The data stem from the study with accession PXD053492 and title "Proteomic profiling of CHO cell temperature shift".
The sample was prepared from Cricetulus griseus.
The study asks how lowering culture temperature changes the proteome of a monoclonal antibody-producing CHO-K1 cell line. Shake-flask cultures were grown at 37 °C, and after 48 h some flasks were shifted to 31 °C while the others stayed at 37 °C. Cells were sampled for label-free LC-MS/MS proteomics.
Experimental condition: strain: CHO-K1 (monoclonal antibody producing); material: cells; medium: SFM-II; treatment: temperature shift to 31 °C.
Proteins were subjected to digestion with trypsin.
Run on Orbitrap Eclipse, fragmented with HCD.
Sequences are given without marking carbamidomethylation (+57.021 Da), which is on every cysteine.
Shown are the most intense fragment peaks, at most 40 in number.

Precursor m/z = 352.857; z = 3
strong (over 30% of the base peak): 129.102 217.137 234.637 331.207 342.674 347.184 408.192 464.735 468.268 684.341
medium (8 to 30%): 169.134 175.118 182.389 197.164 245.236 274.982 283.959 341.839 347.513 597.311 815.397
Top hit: KLMSEHGVR
Certainty: high, 99%
Alternative assignments: none close
Mods: none
Share of listed intensity explained: 61%
Cleavages seen: 7 of 8
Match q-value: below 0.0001
Protein: Succinate--CoA ligase [GDP-forming] subunit beta, mitochondrial (SUCLG2, A0A061I209)
Position in protein: 94-102
Taxon: Cricetulus griseus
Ions assigned: 175.118 = y1 | 234.637 = y4++ | 331.207 = y3 | 342.674 = y6++ | 347.184 = precursor-NH3+++ | 408.192 = y7++ | 464.735 = y8++ | 468.268 = y4 | 597.311 = y5 | 684.341 = y6